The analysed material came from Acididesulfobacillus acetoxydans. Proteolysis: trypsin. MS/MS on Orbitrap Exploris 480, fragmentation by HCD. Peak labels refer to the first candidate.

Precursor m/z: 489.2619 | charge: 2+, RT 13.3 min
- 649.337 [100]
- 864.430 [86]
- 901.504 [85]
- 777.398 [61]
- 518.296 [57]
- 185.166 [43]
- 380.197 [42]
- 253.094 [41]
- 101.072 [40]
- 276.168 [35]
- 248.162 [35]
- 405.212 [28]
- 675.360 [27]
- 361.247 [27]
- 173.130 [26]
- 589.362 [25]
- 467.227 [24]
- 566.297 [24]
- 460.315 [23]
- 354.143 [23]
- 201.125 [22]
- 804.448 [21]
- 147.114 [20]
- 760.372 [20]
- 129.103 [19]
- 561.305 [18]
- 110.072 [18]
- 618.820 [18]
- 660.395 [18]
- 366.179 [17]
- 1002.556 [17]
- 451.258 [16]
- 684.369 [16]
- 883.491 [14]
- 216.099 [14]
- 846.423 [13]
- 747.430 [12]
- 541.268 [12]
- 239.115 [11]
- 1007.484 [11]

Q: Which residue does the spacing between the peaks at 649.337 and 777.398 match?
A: Gap of 128.061 observed, consistent with residue mass 128.059 for glutamine (Q).

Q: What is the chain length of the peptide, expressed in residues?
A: The peptide is 8 residues long.

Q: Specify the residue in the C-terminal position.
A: That is arginine (R).

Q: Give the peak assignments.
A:
276.168: y2 +TR
405.212: y3 +E
518.296: y4 +L
649.337: y5 +M
777.398: y6 +Q
864.430: y7 +S
201.125: b2 +LS
760.372: y6-NH3
380.197: y6-H2O++
846.423: y7-H2O
173.130: a2
216.099: int SQ
101.072: immonium Q

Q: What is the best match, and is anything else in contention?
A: LSQMLETR - secure
Likely co-fragmented peptide: VLDHTPGSAEVLTK, charge 3, m/z 489.60; its peaks: y1 147.114, y2 248.162, y3 361.247, y4 460.315, b5 566.297, y5 589.362, y6 660.395, y7 747.430, y8 804.448, y9 901.504, y10 1002.556, b10 1007.484